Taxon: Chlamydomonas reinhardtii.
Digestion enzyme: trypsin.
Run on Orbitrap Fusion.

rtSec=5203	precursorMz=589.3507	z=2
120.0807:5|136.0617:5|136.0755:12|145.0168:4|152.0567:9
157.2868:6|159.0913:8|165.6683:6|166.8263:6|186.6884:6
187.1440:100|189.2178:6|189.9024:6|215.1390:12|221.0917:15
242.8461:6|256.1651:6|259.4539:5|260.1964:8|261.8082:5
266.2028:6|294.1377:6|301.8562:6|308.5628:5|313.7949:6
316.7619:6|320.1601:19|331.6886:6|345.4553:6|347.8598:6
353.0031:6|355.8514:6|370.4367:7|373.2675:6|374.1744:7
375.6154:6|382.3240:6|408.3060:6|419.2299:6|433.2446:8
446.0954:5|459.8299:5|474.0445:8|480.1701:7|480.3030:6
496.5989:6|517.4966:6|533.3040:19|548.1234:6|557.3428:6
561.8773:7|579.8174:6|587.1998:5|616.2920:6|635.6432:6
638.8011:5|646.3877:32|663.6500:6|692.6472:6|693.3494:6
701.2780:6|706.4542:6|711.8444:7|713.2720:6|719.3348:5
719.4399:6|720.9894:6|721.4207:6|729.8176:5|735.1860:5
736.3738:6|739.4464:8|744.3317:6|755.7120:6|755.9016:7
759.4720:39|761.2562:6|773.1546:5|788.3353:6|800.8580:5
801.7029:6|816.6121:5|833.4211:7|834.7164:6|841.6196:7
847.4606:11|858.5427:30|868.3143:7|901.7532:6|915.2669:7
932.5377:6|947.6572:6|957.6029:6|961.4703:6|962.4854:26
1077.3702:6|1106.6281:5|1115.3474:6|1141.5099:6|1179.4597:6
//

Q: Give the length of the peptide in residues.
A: A total of 11 residues.

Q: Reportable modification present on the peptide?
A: No modifications to list.

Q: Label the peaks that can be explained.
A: y5+ (533.30), y6+ (646.39), y7+ (759.47), y8+ (858.54), y9+ (957.60), b2+ (221.09), b3+ (320.16), b4+ (419.23), internal GVV (256.17), imm(Y) (136.08)

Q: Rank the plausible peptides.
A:
1) YGVVLLTTGVR [0.99]

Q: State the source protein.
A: MGS-like domain-containing protein (CHLRE_12g537581v5, A0A2K3D597), residues 509 to 519.